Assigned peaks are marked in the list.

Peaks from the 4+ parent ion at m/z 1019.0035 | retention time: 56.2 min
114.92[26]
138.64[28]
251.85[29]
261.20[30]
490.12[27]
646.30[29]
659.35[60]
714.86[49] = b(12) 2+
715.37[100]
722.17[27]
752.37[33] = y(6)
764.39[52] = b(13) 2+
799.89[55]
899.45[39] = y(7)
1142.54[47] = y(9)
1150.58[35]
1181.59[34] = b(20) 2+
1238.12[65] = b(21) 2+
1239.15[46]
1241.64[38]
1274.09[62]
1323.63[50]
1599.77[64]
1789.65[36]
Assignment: LGVEPERVEQYQVAIDEYDKIPDMIDQFMDM(ox)VLK
How sure: 0.45
Close rivals: LGVEPERVEQYQVAIDEYDKIPDMIDQFM(ox)DMVLK (0.15)
The peaks do not settle the modification site.

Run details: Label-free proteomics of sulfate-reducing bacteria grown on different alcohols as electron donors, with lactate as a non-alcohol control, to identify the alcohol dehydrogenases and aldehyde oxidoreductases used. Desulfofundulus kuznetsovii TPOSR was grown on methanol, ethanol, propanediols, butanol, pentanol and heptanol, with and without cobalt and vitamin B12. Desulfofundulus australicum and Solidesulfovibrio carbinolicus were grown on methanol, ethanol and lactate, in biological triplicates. Recorded for this sample: material: cells; genotype: wild type; treatment: electron donor: methanol; dose: 20 mM; medium: sulfate basal medium with cobalt and vitamin B12; time: mid-exponential phase. The enzyme used for digestion was trypsin. Mass spectrometer Orbitrap Exploris 480, fragmentation HCD.